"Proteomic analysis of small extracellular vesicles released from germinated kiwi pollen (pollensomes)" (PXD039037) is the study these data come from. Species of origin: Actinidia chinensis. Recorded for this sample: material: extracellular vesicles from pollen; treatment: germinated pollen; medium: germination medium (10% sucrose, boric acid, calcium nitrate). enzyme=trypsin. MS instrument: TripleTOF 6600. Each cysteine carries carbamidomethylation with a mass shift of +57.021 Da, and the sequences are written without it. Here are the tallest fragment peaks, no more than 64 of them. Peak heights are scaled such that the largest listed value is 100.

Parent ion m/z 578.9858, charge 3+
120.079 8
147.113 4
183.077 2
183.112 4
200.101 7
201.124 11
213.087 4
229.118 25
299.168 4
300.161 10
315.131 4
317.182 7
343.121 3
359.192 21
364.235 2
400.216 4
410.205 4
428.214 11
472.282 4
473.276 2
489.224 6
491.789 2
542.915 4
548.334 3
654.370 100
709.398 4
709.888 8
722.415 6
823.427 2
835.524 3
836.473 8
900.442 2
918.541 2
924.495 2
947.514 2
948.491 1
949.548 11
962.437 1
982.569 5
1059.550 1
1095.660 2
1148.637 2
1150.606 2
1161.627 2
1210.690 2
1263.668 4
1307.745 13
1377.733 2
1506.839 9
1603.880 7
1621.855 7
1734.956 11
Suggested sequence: LDAQPDLFIHIIPDK
How sure: almost certain
Modifications: none; Precursor mass error: +0.2 ppm; Intensity explained: 78%; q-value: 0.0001; Order taken from the database: P13-D14
Peak annotations:
120.079 8 imm. F
147.113 4 y1
183.077 2 ?
183.112 4 ?
200.101 7 internal-AQ
201.124 11 a2
213.087 4 internal-PD
229.118 25 b2
299.168 4 ?
300.161 10 b3
315.131 4 internal-DAQ
317.182 7 ?
343.121 3 ?
359.192 21 y3
364.235 2 internal-IHI
400.216 4 a4
410.205 4 b4-H2O
428.214 11 b4
472.282 4 y4
473.276 2 ?
489.224 6 ?
491.789 2 y8(2+)
542.915 4 ?
548.334 3 y9(2+)
654.370 100 y11(2+)
709.398 4 y12-H2O(2+)
709.888 8 y12-NH3(2+)
722.415 6 y6
823.427 2 ?
835.524 3 ?
836.473 8 ?
900.442 2 b8
918.541 2 ?
924.495 2 ?
947.514 2 ?
948.491 1 ?
949.548 11 ?
962.437 1 ?
982.569 5 y8
1059.550 1 ?
1095.660 2 y9
1148.637 2 ?
1150.606 2 b10
1161.627 2 ?
1210.690 2 y10
1263.668 4 b11
1307.745 13 y11
1377.733 2 ?
1506.839 9 y13
1603.880 7 y14-H2O
1621.855 7 y14
1734.956 11 ?